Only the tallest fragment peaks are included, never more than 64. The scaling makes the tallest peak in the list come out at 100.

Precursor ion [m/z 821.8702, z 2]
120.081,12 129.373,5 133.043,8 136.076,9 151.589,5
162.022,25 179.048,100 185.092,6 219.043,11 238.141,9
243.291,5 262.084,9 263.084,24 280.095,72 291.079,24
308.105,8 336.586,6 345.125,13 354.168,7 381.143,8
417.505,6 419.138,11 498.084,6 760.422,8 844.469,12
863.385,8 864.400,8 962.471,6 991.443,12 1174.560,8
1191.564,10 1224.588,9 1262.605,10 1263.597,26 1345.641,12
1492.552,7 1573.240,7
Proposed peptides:
1. C[Pyro-carbamidomethyl]FQPPIHQSLATTC[Carbamidomethyl] (75%)
2. something else (25%)
Explained peaks:
ion	m/z
y1	179.05
y2	280.10
y3	381.14
b2	291.08
b3	419.14
b7	863.39
b8	991.44
b10	1191.56
b11	1262.61
y2-H2O	262.08
b12-H2O	1345.64
a2	263.08
F immonium	120.08
C(cam) immonium	133.04

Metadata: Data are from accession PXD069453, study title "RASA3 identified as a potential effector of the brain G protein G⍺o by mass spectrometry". The biological source of the sample is Mus musculus. Recorded for this sample: material: whole brain lysate immunoprecipitate; treatment: control IgG IP; extract: gel plug in-gel tryptic digest. The protein sample was treated with trypsin for digestion. Setup: Q Exactive Plus, HCD.